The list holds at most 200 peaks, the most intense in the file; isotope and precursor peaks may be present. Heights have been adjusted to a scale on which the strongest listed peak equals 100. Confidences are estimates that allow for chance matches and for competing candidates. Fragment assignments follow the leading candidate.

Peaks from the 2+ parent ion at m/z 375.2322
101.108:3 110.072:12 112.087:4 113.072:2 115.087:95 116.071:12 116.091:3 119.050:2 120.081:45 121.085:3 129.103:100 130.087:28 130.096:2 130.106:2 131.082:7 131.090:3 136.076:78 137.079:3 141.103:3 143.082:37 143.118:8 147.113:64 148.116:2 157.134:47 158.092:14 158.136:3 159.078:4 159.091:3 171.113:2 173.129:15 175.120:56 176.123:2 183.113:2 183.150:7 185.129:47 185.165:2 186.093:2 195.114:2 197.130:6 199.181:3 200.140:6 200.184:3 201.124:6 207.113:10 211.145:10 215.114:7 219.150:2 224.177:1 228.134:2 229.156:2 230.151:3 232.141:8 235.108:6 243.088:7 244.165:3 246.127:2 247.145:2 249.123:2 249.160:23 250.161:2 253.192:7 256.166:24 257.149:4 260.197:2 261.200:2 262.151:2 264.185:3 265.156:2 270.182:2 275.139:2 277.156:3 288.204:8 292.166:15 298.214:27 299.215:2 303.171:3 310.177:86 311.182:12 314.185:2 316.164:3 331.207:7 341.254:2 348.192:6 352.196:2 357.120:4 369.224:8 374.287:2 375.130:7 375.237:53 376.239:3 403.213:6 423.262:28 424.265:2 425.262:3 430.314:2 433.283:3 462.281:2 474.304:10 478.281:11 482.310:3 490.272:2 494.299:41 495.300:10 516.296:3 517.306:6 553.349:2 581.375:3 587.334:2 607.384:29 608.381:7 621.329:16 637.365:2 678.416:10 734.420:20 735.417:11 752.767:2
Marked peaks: 147.113 (y1 +K), 310.177 (y2 +Y), 423.262 (y3 +L), 494.299 (y4 +A), 607.384 (y5 +L), 678.416 (y6 +A), 143.082 (b2 +AA), 256.166 (b3 +L), 129.103 (y1-H2O), 130.087 (y1-NH3), 292.166 (y2-H2O), 115.087 (a2), 157.134 (int(AL-CO)), 185.129 (int(AL)), 249.160 (int(LY-CO)), 277.156 (int(LY)), 298.214 (int(LAL)), 348.192 (int(ALY)), 101.108 (K immonium), 136.076 (Y immonium), 116.091 (a2 13C), 130.106 (y1-H2O 13C), 137.079 (Y immonium 13C), 148.116 (y1 13C), 158.136 (int(AL-CO) 13C), 250.161 (int(LY-CO) 13C), 299.215 (int(LAL) 13C), 311.182 (y2 13C), 424.265 (y3 13C), 495.300 (y4 13C)
Best hit: AALALYK [near certain, 99%]
Chemical formula: C36H60N8O9
Calculated monoisotopic mass: 748.4483 Da
Precursor error: +2.0 ppm
Share of listed intensity explained: 60%
Backbone bonds with an ion: 6 of 6
Protein: 60S ribosomal export protein NMD3 (NCU08663, Q7S8P0)
Observed mass: 748.450 Da

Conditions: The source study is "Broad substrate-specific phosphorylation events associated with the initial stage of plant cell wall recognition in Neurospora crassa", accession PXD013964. Organism: Neurospora crassa. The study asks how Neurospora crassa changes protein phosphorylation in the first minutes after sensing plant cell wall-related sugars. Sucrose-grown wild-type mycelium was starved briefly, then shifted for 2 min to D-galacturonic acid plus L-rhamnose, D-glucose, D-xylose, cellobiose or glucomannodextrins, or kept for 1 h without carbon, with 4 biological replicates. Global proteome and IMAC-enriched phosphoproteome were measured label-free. Proteolysis: trypsin. The measurements were made on Q Exactive.